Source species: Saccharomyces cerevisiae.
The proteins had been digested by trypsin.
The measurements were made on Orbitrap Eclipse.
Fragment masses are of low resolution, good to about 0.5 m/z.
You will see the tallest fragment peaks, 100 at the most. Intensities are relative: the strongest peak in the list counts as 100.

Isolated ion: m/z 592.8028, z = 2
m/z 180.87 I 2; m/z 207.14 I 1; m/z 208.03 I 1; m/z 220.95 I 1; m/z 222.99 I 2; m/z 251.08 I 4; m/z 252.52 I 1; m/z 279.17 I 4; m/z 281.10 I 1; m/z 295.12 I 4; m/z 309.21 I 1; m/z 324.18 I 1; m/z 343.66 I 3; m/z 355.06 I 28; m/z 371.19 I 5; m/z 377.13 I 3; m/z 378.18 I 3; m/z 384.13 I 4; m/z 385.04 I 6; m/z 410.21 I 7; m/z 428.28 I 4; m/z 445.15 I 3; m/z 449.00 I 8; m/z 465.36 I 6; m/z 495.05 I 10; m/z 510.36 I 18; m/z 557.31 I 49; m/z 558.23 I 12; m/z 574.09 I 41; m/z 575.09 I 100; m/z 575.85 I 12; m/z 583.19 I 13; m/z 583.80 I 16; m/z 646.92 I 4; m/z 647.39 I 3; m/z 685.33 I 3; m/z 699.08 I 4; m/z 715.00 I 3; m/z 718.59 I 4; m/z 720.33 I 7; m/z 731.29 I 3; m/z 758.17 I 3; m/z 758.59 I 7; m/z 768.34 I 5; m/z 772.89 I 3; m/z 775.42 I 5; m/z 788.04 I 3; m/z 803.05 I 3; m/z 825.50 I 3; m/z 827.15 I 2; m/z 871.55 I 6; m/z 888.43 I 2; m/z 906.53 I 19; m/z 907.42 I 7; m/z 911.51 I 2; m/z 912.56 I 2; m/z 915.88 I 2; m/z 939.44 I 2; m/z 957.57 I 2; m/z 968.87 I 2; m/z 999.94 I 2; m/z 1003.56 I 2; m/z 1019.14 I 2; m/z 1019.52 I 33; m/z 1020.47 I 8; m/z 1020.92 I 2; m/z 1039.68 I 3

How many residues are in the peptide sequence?
Peptide length = 10 residues.

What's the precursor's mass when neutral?
The expression (m/z − 1.00728) × 2 evaluates to 1183.591 Da.

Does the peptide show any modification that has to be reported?
None to report.

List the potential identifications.
- FFDPVNSVIF, near certain

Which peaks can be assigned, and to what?
279.17 → y2
295.12 → b2
378.18 → y3
410.21 → b3
465.36 → y4
583.80 → p-H2O^2
720.33 → b6
775.42 → y7
888.43 → b8-H2O
906.53 → b8
907.42 → b8 13C
1019.52 → b9

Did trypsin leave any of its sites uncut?
No, none.

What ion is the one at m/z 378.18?
That peak, m/z 378.18, is y3: the last 3 residues (VIF), charge 1+.

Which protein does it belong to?
F-actin-capping protein subunit alpha (CAP1, P28495), residues 75 to 84.